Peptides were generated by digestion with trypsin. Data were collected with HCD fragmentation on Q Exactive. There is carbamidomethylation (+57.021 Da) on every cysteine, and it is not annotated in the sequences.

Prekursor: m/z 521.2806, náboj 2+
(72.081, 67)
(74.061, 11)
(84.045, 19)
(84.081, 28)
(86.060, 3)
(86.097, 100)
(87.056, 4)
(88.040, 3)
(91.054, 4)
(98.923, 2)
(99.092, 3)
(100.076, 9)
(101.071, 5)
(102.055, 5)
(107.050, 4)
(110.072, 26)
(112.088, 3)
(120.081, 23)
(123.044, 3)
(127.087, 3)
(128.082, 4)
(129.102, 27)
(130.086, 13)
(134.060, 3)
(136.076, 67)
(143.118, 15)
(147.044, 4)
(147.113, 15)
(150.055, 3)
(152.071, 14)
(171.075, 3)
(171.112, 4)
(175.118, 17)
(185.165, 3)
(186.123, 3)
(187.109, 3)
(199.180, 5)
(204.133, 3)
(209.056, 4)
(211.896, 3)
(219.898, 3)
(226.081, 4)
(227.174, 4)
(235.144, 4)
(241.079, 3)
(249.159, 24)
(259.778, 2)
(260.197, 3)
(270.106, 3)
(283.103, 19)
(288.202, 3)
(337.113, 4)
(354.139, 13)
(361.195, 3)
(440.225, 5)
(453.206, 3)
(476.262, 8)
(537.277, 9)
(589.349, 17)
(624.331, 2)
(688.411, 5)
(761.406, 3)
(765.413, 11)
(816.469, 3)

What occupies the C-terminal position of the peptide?
Arginine, symbol R.

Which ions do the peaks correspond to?
72.081  Imm-V
84.045  a1
86.097  Imm-L/I
87.056  Imm-N
101.071  Imm-Q
112.088  Imm-R-NH3
143.118  int AV-CO
171.112  int AV
175.118  y1
209.056  b2-NH3
226.081  b2
283.103  b3
337.113  b4-NH3
354.139  b4
453.206  b5
476.262  y4
589.349  y5
688.411  y6
816.469  y8

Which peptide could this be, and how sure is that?
(pyro)-QNGAVIMAVR
Chance of being right: 99%
Runners-up: none in contention

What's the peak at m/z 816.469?
The identity of the m/z 816.469 peak is y8: the last 8 residues (GAVIMAVR), charge 1+.

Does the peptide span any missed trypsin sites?
The peptide contains none.

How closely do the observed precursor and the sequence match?
m/z calculated: 521.2791. Resulting error: +2.8 ppm.

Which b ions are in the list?
b2, b3, b4 and b5.